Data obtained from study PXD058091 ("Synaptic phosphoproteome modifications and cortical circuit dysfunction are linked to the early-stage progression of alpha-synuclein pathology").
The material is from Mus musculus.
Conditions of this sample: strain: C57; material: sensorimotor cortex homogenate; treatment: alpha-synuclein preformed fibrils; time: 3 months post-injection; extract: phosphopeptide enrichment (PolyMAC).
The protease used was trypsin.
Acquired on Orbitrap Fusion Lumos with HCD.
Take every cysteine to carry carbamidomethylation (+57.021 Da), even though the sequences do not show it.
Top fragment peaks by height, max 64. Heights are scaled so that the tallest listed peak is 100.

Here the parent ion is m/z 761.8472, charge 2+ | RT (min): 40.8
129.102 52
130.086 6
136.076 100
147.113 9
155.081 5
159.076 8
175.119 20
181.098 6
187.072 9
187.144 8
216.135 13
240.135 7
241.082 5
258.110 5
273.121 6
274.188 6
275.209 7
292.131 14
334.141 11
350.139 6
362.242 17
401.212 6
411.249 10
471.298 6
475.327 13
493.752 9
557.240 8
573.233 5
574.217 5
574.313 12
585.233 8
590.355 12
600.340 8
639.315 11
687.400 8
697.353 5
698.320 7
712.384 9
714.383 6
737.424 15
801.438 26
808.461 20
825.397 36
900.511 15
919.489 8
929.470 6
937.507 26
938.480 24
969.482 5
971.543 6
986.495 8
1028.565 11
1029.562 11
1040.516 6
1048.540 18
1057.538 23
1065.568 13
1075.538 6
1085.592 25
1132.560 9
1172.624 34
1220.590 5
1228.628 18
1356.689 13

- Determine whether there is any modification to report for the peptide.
  No, none.

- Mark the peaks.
  y1	175.119
y5	639.315
y6	825.397
y7	938.480
y8	1075.538
y9	1132.560
b6	585.233
b7	698.320
y8-H2O	1057.538
a6	557.240
Y immonium	136.076

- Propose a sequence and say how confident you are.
  1. DSSTGHLWAYTER: 0.90
Probable co-eluting peptide: KQTIENSQGAYQEAFDISKK, charge 3, m/z 762.39; its peaks: y1 147.113, y2 275.209, y3 362.242, b4 471.298, y4 475.327, y5 590.355, b5 600.340, b6 714.383, y6 737.424, y7 808.461, b8 929.470, y8 937.507, b9 986.495, y9 1065.568, y10 1228.628, y12 1356.689